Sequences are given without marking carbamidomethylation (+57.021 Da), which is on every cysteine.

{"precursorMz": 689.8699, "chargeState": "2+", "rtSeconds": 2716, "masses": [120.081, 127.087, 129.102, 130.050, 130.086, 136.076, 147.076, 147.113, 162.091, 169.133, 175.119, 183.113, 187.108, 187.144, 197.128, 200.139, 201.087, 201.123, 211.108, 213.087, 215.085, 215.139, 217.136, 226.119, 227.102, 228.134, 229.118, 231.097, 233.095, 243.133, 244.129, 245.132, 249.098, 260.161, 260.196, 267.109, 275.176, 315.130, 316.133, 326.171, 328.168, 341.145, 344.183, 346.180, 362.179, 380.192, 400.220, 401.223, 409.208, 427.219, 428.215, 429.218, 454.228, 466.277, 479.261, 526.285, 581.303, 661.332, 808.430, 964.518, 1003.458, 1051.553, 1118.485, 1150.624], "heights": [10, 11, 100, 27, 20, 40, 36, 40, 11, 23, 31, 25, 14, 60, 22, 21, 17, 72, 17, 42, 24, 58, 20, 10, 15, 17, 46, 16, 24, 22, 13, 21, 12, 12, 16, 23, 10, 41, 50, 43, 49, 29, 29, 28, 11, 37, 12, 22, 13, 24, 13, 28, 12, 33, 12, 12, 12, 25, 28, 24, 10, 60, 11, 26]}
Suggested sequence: EVVSGVNIDKYR
Estimated confidence: firm, 99%
Mods: none; Monoisotopic mass: 1377.7252 Da; Mass error: +0.0 ppm; Matched intensity: 26%; Backbone bonds with an ion: 7 of 11; Taxon: Treponema denticola; Measured neutral mass: 1377.725 Da; Order not fixed by the main ion series: E1-V2, G5-V6, N7-I8, K10-Y11
Fragment matches:
* 175.119 = y1
* 466.277 = y3
* 581.303 = y4
* 808.430 = y6
* 964.518 = y8
* 1051.553 = y9
* 526.285 = y9^2
* 1150.624 = y10
* 229.118 = b2
* 211.108 = b2-18
* 454.228 = b5-18
* 201.123 = a2
* 226.119 = internal-VSG-18
* 244.129 = internal-VSG
* 136.076 = immonium Y

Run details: Species of origin: Treponema denticola ATCC 35405. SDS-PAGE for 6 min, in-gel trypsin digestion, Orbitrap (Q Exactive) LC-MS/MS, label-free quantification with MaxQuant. Conditions of this sample: strain: ATCC 35405. The enzyme used for digestion was trypsin. Instrument for these spectra: Q Exactive.